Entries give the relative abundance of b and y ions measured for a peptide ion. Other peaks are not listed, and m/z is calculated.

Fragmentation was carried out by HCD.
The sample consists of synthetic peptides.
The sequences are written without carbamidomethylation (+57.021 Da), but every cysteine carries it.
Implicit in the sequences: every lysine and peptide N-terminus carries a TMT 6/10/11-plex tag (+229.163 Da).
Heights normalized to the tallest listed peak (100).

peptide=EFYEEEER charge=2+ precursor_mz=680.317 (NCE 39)
175.119, int 100 (y1)
304.162, int 36 (y2)
359.213, int 66 (b1)
433.204, int 16 (y3)
506.281, int 57 (b2)
562.247, int 14 (y4)
669.345, int 35 (b3)
691.289, int 6 (y5)
798.387, int 39 (b4)
854.353, int 6 (y6)
927.430, int 18 (b5)
1001.421, int 14 (y7)
1056.472, int 5 (b6)
1185.515, int 5 (b7)

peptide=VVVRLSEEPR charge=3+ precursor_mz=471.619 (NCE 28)
175.119, int 3 (y1)
272.172, int 57 (y2)
329.239, int 1 (b1)
342.242, int 4 (b4(2+))
401.214, int 2 (y3)
428.307, int 3 (b2)
506.821, int 8 (b7(2+))
527.375, int 1 (b3)
530.257, int 1 (y4)
542.809, int 1 (y9(2+))
571.343, int 100 (b8(2+))
617.289, int 3 (y5)
619.869, int 2 (b9(2+))
730.373, int 2 (y6)

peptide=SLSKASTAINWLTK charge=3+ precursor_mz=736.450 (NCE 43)
317.202, int 33 (b1)
376.276, int 73 (y1)
430.286, int 24 (b2)
437.792, int 17 (b4(2+))
473.310, int 19 (b5(2+))
477.323, int 100 (y2)
516.826, int 47 (b6(2+))
517.318, int 28 (b3)
567.350, int 79 (b7(2+))
590.407, int 52 (y3)
602.869, int 84 (b8(2+))
659.411, int 30 (b9(2+))
716.432, int 76 (b10(2+))
776.487, int 22 (y4)
809.472, int 4 (b11(2+))
874.576, int 7 (b4)
889.532, int 4 (y12(2+))
890.530, int 18 (y5)
945.613, int 4 (b5)
1003.614, int 7 (y6)
1032.645, int 6 (b6)
1074.651, int 3 (y7)
1133.693, int 6 (b7)
1204.730, int 7 (b8)
1431.857, int 3 (b10)

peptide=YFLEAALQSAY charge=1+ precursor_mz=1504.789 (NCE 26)
393.234, int 13 (b1)
540.302, int 16 (b2)
653.386, int 25 (b3)
782.429, int 57 (b4)
853.466, int 60 (b5)
924.503, int 100 (b6)
1037.587, int 81 (b7)
1165.646, int 54 (b8)
1252.677, int 24 (b9)
1323.715, int 14 (b10)